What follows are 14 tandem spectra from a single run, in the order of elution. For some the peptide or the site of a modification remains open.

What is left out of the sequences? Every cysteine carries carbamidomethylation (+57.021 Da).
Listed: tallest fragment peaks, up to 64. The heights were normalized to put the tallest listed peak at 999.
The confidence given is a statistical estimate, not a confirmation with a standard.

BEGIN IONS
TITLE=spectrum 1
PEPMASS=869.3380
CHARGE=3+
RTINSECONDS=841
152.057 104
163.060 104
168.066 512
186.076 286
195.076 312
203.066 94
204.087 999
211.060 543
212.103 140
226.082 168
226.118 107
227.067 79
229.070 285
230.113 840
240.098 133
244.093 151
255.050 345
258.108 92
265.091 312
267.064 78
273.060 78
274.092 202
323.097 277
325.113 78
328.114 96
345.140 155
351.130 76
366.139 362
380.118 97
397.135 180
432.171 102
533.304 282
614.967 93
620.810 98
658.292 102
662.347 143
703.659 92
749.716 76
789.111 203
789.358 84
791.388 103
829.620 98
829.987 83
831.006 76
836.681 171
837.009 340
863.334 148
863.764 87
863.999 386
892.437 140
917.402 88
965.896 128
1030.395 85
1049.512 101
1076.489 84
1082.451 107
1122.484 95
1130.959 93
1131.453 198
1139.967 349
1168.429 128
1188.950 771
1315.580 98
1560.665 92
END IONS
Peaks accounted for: 533.304 is y5+, 662.347 is y6+, 791.388 is y7+, 892.437 is y8+, 1188.950 is y20++, 230.113 is b2+, 345.140 is b3+, 432.171 is b4+, 1076.489 is y10-H3PO4+, 1082.451 is y19-H3PO4++, 1139.967 is y20-H3PO4++, 212.103 is b2-H2O+, 328.114 is b3-NH3+, 836.681 is prec-H3PO4+++, 863.334 is prec-H2O+++, 837.009 is prec-H3PO4+++ 13C
Best hit: TQDSDENEQEQQS[+79.9663]DTEEGSNKK
Confidence in the match: highly likely, 90%
Explained intensity: 31% | Backbone bonds with an ion: 7 of 21 | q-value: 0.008 | Observed mass: 2604.992 Da | Stretches of unproven order: T1-Q2, D5-D14, G18-K22

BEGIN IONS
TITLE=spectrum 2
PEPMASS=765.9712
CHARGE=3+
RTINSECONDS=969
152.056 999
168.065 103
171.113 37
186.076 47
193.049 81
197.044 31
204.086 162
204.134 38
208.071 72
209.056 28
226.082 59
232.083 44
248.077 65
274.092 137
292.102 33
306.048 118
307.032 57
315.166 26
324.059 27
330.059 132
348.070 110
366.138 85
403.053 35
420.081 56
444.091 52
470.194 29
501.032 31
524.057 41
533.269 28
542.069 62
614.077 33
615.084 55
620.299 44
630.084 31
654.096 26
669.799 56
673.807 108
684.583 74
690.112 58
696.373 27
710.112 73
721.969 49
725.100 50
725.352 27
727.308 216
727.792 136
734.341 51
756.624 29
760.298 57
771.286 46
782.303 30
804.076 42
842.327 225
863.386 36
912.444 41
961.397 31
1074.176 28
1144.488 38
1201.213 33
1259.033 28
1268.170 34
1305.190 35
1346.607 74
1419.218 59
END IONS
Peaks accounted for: 204.134 is y2+, 533.269 is y5+, 620.299 is y6+, 734.341 is y7+, 863.386 is y8+, 727.792 is y13++, 771.286 is b7+, 842.327 is b8+, 470.194 is b9++, 315.166 is y3-NH3+, 760.298 is prec-NH3+++
Best hit: SSTDNHEAPPTS[+79.9663]EENSSNQGK
Confidence in the match: more likely than not, 65%
Other contenders: SSTDNHEAPPT[+79.9663]SEENSSNQGK (less likely, 20%)
Observed mass: 2294.892 Da

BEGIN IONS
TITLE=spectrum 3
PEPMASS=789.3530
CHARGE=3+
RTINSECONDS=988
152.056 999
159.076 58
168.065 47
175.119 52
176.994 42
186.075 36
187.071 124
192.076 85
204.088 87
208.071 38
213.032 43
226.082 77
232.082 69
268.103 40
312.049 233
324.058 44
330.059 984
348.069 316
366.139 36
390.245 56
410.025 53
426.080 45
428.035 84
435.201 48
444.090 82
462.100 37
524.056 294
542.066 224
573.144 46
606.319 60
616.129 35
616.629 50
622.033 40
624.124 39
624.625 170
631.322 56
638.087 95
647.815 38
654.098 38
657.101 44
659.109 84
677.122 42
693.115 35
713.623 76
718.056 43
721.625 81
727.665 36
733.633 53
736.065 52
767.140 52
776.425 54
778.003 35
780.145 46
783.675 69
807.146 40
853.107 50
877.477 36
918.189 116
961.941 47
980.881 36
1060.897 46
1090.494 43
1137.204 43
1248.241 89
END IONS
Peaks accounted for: 175.119 is y1+, 390.245 is y3+, 606.319 is y5+, 776.425 is y7+, 877.477 is y8+, 647.815 is y12++, 961.941 is y18++, 1090.494 is y21++, 187.071 is b2+, 159.076 is a2+, 783.675 is prec-NH3+++
Best hit: GEADANQNNGTSSQDTAVTDSKR
Confidence in the match: highly likely, 90%
Explained intensity: 10% | Backbone bonds with an ion: 8 of 22 | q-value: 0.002 | Observed mass: 2365.037 Da | Stretches of unproven order: G1-E2, A3-A5, N6-T11, S12-D15, A17-V18, T19-D20, S21-K22

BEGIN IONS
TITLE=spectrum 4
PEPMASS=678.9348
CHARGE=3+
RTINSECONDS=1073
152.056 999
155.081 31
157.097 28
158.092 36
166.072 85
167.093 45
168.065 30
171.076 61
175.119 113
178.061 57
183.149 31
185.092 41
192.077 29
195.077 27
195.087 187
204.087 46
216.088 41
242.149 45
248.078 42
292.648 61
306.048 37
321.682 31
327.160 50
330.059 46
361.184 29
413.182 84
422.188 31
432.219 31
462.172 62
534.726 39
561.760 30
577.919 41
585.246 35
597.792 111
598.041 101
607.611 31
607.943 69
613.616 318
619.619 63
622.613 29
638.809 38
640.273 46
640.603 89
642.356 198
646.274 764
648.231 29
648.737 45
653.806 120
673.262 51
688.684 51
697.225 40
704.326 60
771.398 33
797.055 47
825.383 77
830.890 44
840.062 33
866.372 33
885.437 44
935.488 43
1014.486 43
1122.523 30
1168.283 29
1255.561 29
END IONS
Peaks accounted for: 175.119 is y1+, 432.219 is y3+, 642.356 is y5+, 321.682 is y5++, 771.398 is y6+, 885.437 is y7+, 1014.486 is y8+, 697.225 is b11++, 158.092 is y1-NH3+, 1255.561 is y11-H3PO4+, 292.648 is b5-H3PO4++, 462.172 is b8-H3PO4++, 648.231 is b11-H3PO4++, 646.274 is prec-H3PO4+++, 673.262 is prec-NH3+++, 648.737 is b11-H3PO4++ 13C
Best hit: S[+79.9663]RSRDS[+79.9663]GDENEPIQER
Confidence in the match: about even, 55%
Other contenders: SRS[+79.9663]RDS[+79.9663]GDENEPIQER (less likely, 25%); S[+79.9663]RS[+79.9663]RDSGDENEPIQER (less likely, 10%)
Observed mass: 2033.783 Da

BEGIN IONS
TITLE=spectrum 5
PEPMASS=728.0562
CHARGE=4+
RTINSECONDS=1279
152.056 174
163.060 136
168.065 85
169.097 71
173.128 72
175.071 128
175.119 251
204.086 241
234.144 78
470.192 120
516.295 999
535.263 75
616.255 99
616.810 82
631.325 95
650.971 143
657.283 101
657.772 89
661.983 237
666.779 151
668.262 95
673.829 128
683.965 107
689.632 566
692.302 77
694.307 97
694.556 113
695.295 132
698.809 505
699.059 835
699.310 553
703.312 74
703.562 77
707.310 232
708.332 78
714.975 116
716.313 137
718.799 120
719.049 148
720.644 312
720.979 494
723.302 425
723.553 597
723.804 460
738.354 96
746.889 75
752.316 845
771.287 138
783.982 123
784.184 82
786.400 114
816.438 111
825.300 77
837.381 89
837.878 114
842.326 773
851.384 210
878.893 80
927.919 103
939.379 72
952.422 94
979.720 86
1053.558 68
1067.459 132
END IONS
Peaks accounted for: 175.119 is y1+, 516.295 is y4+, 631.325 is y5+, 816.438 is y7+, 616.810 is y11++, 673.829 is y12++, 738.354 is y13++, 657.283 is y17+++, 689.632 is y18+++, 175.071 is b2+, 771.287 is b7+, 842.326 is b8+, 939.379 is b9+, 470.192 is b9++, 837.381 is y15-H3PO4++, 825.300 is b8-NH3+, 703.312 is prec-H3PO4++++, 723.302 is prec-H2O++++, 723.553 is prec-NH3++++, 703.562 is prec-H3PO4++++ 13C, 723.804 is prec-NH3++++ 13C, 837.878 is y15-H3PO4++ 13C
Best hit: SSTDNHEAPPTS[+79.9663]EENSSNQGKDPMIR as its M+1 isotope
Confidence in the match: more likely than not, 80%
Other contenders: SSTDNHEAPPT[+79.9663]SEENSSNQGKDPMIR as its M+1 isotope (less likely, 5%)
Observed mass: 2908.196 Da (M+1 peak)

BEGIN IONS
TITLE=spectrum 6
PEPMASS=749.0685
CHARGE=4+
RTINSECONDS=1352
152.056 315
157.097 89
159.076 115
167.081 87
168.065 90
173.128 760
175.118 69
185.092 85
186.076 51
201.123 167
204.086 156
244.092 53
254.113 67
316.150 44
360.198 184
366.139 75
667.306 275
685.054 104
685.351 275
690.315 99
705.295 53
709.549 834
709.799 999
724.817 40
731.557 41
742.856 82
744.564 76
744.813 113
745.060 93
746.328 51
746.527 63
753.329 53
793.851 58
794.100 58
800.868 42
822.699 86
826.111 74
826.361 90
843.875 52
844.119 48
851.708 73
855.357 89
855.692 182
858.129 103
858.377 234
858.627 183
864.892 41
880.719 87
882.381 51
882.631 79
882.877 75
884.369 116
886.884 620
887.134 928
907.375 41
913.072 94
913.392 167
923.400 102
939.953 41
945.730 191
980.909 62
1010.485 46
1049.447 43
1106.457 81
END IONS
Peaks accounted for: 175.118 is y1+, 360.198 is y3+, 742.856 is y13++, 864.892 is y15++, 884.369 is y23+++, 945.730 is y25+++, 709.549 is y25++++, 159.076 is b2+, 744.564 is prec-H2O++++, 744.813 is prec-NH3++++, 709.799 is y25++++ 13C, 745.060 is prec-NH3++++ 13C
Best hit: ASPSS[+79.9663]PGRQDSDEDDGPQRVEEVDQGR
Confidence in the match: about even, 50%
Other contenders: ASPS[+79.9663]SPGRQDSDEDDGPQRVEEVDQGR (less likely, 15%); AS[+79.9663]PSSPGRQDSDEDDGPQRVEEVDQGR (less likely, 10%); ASPSSPGRQDS[+79.9663]DEDDGPQRVEEVDQGR (less likely, 5%); something unlisted (less likely, 20%)
Observed mass: 2992.245 Da

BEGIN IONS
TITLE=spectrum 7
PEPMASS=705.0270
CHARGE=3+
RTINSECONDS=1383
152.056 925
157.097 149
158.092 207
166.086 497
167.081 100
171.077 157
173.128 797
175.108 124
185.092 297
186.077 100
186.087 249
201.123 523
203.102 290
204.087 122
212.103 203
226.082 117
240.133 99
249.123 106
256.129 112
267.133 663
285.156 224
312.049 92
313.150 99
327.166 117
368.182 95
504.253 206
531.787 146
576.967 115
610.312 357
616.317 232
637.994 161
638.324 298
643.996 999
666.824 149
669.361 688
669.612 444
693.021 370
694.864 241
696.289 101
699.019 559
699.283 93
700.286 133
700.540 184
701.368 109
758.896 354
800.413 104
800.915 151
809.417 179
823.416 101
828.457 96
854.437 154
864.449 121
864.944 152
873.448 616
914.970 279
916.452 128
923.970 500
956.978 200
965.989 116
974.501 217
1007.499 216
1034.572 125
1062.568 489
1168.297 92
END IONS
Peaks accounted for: 166.086 is y1+, 267.133 is y2+, 368.182 is y3+, 956.978 is y18++, 638.324 is y18+++, 201.123 is b2+, 828.457 is b8+, 1062.568 is b10+, 531.787 is b10++, 694.864 is b14++, 758.896 is b15++, 809.417 is b16++, 873.448 is b17++, 923.970 is b18++, 974.501 is b19++, 249.123 is y2-H2O+, 800.413 is b16-H2O++, 864.449 is b17-H2O++, 914.970 is b18-H2O++, 965.989 is b19-NH3++, 173.128 is a2+, 1034.572 is a10+, 699.019 is prec-H2O+++, 175.108 is TT-CO internal, 185.092 is TT-H2O internal, 203.102 is TT internal, 256.129 is PTG internal, 327.166 is PTGA internal, 800.915 is b16-H2O++ 13C, 864.944 is b17-H2O++ 13C
Best hit: TVATTRPTPHPTGAQTQTTF
Confidence in the match: highly likely, 90%
Explained intensity: 52% | Backbone bonds with an ion: 9 of 19 | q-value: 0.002 | Observed mass: 2112.059 Da | Stretches of unproven order: T1-V2, A3-T8, P9-H10, P11-A14

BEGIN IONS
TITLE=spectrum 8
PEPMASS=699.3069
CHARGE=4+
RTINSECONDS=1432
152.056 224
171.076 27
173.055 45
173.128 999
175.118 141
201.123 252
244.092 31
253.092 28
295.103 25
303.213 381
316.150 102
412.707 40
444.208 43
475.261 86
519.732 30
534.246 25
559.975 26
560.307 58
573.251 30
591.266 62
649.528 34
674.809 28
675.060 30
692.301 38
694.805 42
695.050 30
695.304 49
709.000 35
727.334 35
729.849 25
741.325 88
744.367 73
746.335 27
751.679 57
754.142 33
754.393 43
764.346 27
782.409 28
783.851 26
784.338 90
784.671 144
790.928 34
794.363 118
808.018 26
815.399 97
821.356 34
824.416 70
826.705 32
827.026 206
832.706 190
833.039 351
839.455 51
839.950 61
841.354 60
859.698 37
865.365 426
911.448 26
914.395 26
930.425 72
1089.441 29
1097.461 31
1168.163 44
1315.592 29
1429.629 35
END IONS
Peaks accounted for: 175.118 is y1+, 303.213 is y2+, 475.261 is y4+, 744.367 is y7+, 815.399 is y8+, 930.425 is y9+, 534.246 is y10++, 591.266 is y11++, 692.301 is y19+++, 741.325 is y20+++, 784.338 is y21+++, 808.018 is y22+++, 827.026 is y23+++, 865.365 is y24+++, 201.123 is b2+, 316.150 is b3+, 444.208 is b5+, 573.251 is b6+, 727.334 is y7-NH3+, 173.128 is a2+, 674.809 is prec-H3PO4++++, 694.805 is prec-H2O++++, 695.050 is prec-NH3++++, 173.055 is DG internal, 244.092 is EN internal, 253.092 is HD internal, 675.060 is prec-H3PO4++++ 13C, 695.304 is prec-NH3++++ 13C, 784.671 is y21+++ 13C
Best hit: SLDGAEFSRPAS[+79.9663]VSENHDAGPDGDKR
Confidence in the match: about even, 40%
Other contenders: SLDGAEFS[+79.9663]RPASVSENHDAGPDGDKR (less likely, 25%); SLDGAEFSRPASVS[+79.9663]ENHDAGPDGDKR (less likely, 25%)
Observed mass: 2793.198 Da

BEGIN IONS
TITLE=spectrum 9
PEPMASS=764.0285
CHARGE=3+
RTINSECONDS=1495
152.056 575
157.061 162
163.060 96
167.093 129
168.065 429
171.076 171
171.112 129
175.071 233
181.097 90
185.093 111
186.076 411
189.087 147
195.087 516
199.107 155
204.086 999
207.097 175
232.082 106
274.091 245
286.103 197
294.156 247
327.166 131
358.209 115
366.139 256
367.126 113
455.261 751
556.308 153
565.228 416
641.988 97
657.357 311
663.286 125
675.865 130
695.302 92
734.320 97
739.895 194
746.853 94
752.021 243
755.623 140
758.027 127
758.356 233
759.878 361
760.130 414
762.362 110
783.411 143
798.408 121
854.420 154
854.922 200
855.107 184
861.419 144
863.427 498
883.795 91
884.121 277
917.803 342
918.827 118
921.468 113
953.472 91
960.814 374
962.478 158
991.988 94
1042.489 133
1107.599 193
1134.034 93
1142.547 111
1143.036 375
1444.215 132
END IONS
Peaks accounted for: 207.097 is y2+, 367.126 is y3+, 565.228 is y5+, 195.087 is b2+, 294.156 is b3+, 675.865 is b12++, 739.895 is b13++, 783.411 is b14++, 863.427 is b15++, 962.478 is b17++, 1042.489 is b18++, 189.087 is y2-H2O+, 854.420 is b15-H2O++, 854.922 is b15-NH3++, 953.472 is b17-H2O++, 167.093 is a2+, 758.027 is prec-H2O+++, 758.356 is prec-NH3+++
Best hit: GHVLFRPTVSQQQSCPTCST
Confidence in the match: highly likely, 90%
Explained intensity: 27% | Backbone bonds with an ion: 8 of 19 | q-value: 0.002 | Observed mass: 2289.064 Da | Stretches of unproven order: G1-H2, L4-Q12, P16-T17, S19-T20

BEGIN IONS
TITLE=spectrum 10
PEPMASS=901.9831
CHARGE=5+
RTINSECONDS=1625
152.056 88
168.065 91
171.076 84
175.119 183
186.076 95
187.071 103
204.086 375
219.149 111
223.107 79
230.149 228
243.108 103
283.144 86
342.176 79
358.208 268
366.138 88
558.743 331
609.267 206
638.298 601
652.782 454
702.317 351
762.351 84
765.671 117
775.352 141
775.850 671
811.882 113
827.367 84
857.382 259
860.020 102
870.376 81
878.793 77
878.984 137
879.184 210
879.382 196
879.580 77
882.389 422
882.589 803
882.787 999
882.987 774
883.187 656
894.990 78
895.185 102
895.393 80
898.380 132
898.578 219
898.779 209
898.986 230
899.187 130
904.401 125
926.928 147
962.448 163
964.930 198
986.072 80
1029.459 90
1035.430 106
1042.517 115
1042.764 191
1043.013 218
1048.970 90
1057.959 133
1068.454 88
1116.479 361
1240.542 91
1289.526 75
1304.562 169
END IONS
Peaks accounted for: 175.119 is y1+, 638.298 is y6+, 775.352 is y7+, 904.401 is y8+, 1116.479 is y10+, 558.743 is y10++, 609.267 is y11++, 1304.562 is y12+, 652.782 is y12++, 702.317 is y13++, 775.850 is y14++, 857.382 is y15++, 964.930 is y17++, 1057.959 is y19++, 230.149 is b2+, 358.208 is b3+, 1289.526 is b23++, 860.020 is b23+++, 986.072 is b26+++, 1240.542 is b23-H3PO4++, 882.389 is prec-H3PO4^5, 898.380 is prec-H2O^5, 898.578 is prec-NH3^5, 187.071 is EG internal, 882.589 is prec-H3PO4^5 13C, 882.787 is prec-H3PO4^5 13C2, 882.987 is prec-H3PO4^5 13C3, 898.779 is prec-NH3^5 13C, 898.986 is prec-NH3^5 13C2, 899.187 is prec-NH3^5 13C3
Best hit: TKQPQEN[+0.9840]T[+79.9663]THVEEVTEAGDSEGEQSYFVSTPDEHPGGHDR
Confidence in the match: more likely than not, 70%
Other contenders: TKQPQ[+0.9840]ENT[+79.9663]THVEEVTEAGDSEGEQSYFVSTPDEHPGGHDR (less likely, 15%); something unlisted (less likely, 15%)
Observed mass: 4504.879 Da

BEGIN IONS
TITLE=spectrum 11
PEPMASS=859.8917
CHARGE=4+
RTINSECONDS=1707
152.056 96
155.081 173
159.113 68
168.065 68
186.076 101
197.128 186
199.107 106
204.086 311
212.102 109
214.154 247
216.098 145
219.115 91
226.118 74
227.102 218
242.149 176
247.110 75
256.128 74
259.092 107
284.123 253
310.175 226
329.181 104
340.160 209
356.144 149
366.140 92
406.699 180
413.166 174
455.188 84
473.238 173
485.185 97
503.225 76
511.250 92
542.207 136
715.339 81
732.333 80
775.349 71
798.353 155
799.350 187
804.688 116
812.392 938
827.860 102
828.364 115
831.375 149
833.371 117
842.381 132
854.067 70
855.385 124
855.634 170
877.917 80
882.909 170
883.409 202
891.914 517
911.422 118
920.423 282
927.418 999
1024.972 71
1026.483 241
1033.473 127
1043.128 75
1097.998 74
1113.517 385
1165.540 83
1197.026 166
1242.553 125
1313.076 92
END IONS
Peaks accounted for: 310.175 is y2+, 473.238 is y3+, 715.339 is y5+, 812.392 is y6+, 406.699 is y6++, 927.418 is y7+, 1026.483 is y8+, 1113.517 is y9+, 1242.553 is y10+, 799.350 is y13++, 827.860 is y14++, 242.149 is b2+, 329.181 is b3+, 842.381 is b17++, 891.914 is b18++, 920.423 is b19++, 1033.473 is b21++, 1097.998 is b22++, 1313.076 is b26++, 511.250 is b5-NH3+, 833.371 is b17-H2O++, 882.909 is b18-H2O++, 911.422 is b19-H2O++, 1197.026 is b24-H2O++, 214.154 is a2+, 855.385 is prec-H2O++++, 855.634 is prec-NH3++++, 155.081 is GP internal, 199.107 is PE-CO internal, 212.102 is PN internal, 216.098 is SQ internal, 227.102 is PE internal, 259.092 is EE internal, 284.123 is GPE internal, 340.160 is HTT internal, 356.144 is PEE internal, 413.166 is GPEE internal, 455.188 is QYY internal, 485.185 is PEEE internal, 503.225 is PNQY internal, 828.364 is y14++ 13C, 883.409 is b18-H2O++ 13C
Best hit: QLSQATAAATNHTTDN[+0.9840]GVGPEEESVDPNQYYK
Confidence in the match: about even, 55%
Other contenders: QLSQATAAATN[+0.9840]HTTDNGVGPEEESVDPNQYYK (less likely, 15%); something unlisted (less likely, 30%)
Observed mass: 3435.538 Da

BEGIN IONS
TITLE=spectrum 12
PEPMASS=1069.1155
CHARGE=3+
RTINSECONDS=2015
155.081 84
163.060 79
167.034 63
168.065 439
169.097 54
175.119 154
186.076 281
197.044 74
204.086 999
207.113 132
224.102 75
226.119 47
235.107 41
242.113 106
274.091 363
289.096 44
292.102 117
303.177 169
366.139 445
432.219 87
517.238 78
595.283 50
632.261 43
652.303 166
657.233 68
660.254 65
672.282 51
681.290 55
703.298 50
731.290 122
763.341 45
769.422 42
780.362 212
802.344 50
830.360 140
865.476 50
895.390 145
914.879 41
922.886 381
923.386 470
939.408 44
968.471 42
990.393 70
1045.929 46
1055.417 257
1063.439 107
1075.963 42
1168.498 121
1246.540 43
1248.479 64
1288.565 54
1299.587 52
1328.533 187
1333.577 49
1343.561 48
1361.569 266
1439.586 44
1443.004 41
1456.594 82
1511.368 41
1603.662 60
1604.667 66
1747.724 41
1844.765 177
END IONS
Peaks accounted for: -
Best hit: unknown
Observed mass: 3204.325 Da

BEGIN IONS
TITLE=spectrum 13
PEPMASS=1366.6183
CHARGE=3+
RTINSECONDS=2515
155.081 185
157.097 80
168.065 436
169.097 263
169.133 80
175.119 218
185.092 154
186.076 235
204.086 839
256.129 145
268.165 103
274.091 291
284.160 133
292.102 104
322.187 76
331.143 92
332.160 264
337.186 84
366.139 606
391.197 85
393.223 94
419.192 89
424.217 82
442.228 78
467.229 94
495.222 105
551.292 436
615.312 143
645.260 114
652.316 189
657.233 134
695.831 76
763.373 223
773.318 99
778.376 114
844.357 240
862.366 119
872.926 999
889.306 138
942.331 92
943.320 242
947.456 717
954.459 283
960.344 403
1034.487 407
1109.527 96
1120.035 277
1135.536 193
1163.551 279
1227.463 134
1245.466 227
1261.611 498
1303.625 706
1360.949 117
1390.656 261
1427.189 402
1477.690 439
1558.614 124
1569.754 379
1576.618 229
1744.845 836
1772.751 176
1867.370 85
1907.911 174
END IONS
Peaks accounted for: 175.119 is y1+, 322.187 is y2+, 393.223 is y3+, 551.292 is y5+, 763.373 is y7+, 947.456 is y9+, 1034.487 is y10+, 1135.536 is y11+, 1303.625 is y13+, 652.316 is y13++, 1390.656 is y14+, 695.831 is y14++, 1477.690 is y15+, 1744.845 is y18+, 872.926 is y18++, 1907.911 is y19+, 954.459 is y19++, 1120.035 is y22++, 1163.551 is y23++, 1261.611 is y25++, 1427.189 is y28++, 1569.754 is y31++, 889.306 is b8+, 960.344 is b9+, 1245.466 is b12+, 1576.618 is b15+, 1772.751 is b17+, 942.331 is b9-H2O+, 943.320 is b9-NH3+, 1227.463 is b12-H2O+, 1558.614 is b15-H2O+, 1360.949 is prec-NH3+++, 155.081 is PG internal, 157.097 is PS-CO internal, 169.097 is AP internal, 185.092 is PS internal, 256.129 is APS internal, 268.165 is PGL internal, 284.160 is PVS internal, 332.160 is PSF internal, 419.192 is SPAY internal, 442.228 is PGLSS internal, 495.222 is PAYY internal, 615.312 is PSFPVS internal
Best hit: QSSASGY[+79.9663]QAPSTPSFPVSPAYYPGLSSPATSPSPDSAAFR
Confidence in the match: more likely than not, 80%
Other contenders: something unlisted (less likely, 20%)
Observed mass: 4096.833 Da

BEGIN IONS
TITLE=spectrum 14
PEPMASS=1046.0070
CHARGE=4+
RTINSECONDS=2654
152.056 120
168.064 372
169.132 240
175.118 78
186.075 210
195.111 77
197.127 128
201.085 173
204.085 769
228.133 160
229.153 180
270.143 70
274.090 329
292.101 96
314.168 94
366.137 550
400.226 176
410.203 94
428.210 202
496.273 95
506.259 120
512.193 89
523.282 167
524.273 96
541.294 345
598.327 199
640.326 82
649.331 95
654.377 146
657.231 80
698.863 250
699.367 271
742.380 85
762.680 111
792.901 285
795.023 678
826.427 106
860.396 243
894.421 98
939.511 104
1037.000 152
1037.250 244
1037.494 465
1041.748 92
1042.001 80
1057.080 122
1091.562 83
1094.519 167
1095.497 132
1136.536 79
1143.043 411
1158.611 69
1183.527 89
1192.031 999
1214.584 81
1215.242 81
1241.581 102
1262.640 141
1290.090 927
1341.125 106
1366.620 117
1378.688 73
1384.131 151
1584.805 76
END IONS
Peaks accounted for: 175.118 is y1+, 400.226 is y3+, 598.327 is y5+, 1192.031 is y21++, 795.023 is y21+++, 1290.090 is y23++, 860.396 is y23+++, 1384.131 is y25++, 201.085 is b2+, 314.168 is b3+, 428.210 is b4+, 541.294 is b5+, 654.377 is b6+, 826.427 is b8+, 939.511 is b9+, 1136.536 is y11-H3PO4+, 1094.519 is y20-H3PO4++, 1143.043 is y21-H3PO4++, 1183.527 is y21-NH3++, 410.203 is b4-H2O+, 523.282 is b5-H2O+, 524.273 is b5-NH3+, 1584.805 is b16-H2O+, 1041.748 is prec-NH3++++, 169.132 is PV-CO internal, 195.111 is PP internal, 197.127 is PV internal, 228.133 is LN internal, 506.259 is PPPVD internal, 1042.001 is prec-NH3++++ 13C
Best hit: EALNIIGDISTSTVSTPVPPPVDDTWLQSASSHS[+79.9663]PTPQR
Confidence in the match: about even, 40%
Other contenders: EALNIIGDISTSTVSTPVPPPVDDTWLQS[+79.9663]ASSHSPTPQR (less likely, 20%); EALNIIGDISTSTVSTPVPPPVDDTWLQSASS[+79.9663]HSPTPQR (less likely, 15%); EALNIIGDISTSTVSTPVPPPVDDTWLQSAS[+79.9663]SHSPTPQR (less likely, 15%); something unlisted (less likely, 10%)
Observed mass: 4179.999 Da

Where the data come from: Digestion enzyme: trypsin. Fragmentation | HCD.